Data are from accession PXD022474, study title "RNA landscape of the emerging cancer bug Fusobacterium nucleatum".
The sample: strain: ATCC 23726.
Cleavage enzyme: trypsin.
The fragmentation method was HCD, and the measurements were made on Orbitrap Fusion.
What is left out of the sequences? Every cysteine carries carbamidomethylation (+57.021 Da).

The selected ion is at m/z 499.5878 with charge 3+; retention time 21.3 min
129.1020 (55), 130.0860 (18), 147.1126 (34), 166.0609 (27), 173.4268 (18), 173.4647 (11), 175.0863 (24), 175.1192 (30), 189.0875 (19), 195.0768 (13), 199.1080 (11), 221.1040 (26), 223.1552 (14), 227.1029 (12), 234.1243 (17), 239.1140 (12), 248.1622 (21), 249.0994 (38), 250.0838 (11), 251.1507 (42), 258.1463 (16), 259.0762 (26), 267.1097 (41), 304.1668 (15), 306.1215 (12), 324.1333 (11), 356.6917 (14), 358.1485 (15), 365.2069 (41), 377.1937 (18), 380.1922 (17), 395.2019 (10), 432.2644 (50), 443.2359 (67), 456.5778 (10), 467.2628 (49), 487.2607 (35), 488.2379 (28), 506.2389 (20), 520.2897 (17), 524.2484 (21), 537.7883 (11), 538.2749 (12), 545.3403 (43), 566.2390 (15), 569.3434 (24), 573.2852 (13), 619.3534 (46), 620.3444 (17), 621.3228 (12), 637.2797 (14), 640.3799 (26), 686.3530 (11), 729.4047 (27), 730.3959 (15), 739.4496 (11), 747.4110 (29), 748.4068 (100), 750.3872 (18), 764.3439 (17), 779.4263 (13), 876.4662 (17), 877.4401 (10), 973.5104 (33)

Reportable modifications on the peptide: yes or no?
Yes, this peptide carries oxidation on W8.

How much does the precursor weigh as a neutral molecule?
Evaluating 3 × (m/z − 1.00728) gives 1495.742 Da.

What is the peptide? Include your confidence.
- EHGVTPEW[Oxidation]IKER, probability 90%

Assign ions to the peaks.
mz,ion
175.1192,y1
239.1140,a2
249.0994,b2-H2O
258.1463,internal GVT
267.1097,b2
304.1668,y2
306.1215,b3-H2O
324.1333,b3
365.2069,y5-H2O++
432.2644,y3
456.5778,y11+++
487.2607,y7++
506.2389,b5-H2O
524.2484,b5
537.7883,y8++
545.3403,y4
729.4047,y5-H2O
730.3959,y5-NH3
747.4110,y5
876.4662,y6
973.5104,y7